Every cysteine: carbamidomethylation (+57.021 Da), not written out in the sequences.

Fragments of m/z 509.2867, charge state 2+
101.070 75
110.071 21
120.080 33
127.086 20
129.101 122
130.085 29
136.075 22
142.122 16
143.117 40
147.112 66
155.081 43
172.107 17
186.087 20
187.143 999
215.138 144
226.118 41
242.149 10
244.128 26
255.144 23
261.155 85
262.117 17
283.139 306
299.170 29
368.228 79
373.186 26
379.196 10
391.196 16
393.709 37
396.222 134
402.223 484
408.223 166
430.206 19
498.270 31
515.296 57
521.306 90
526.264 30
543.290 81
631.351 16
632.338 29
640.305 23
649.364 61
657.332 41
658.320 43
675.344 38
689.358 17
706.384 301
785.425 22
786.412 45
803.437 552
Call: TLPGQIFNK - confident
Chemical formula: C47H76N12O13 | Theoretical neutral mass: 1016.5655 Da | Matched intensity: 88% | Cleavages seen: 7 of 8 | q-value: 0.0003 | Protein's organism: Flavobacterium johnsoniae
Ions assigned: imm(Q) at 101.070, imm(F) at 120.080, internal PG-CO at 127.086, y(1)-H2O at 129.101, y(1)-NH3 at 130.085, y(1) at 147.112, internal PG at 155.081, internal GQ at 186.087, a(2) at 187.143, b(2) at 215.138, internal QI at 242.149, y(2)-NH3 at 244.128, y(2) at 261.155, internal FN at 262.117, internal PGQ at 283.139, internal GQI at 299.170, y(3)-NH3 at 391.196, y(7)-NH3^2 at 393.709, internal LPGQ at 396.222, y(7)^2 at 402.223, y(3) at 408.223, y(4) at 521.306, internal PGQIF at 543.290, y(5)-NH3 at 632.338, y(5) at 649.364, internal PGQIFN at 657.332, y(6)-NH3 at 689.358, y(6) at 706.384, y(7)-NH3 at 786.412, y(7) at 803.437

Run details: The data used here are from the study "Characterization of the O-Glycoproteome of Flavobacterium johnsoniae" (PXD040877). Organism of origin: Flavobacterium johnsoniae UW101. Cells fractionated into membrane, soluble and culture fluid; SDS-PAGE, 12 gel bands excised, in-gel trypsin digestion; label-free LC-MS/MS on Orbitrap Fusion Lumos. Recorded for this sample: strain: UW101; material: soluble fraction; extract: SDS-PAGE gel bands, trypsin digest. The peptides come from proteins digested with trypsin. The peptides were measured on Orbitrap Fusion Lumos.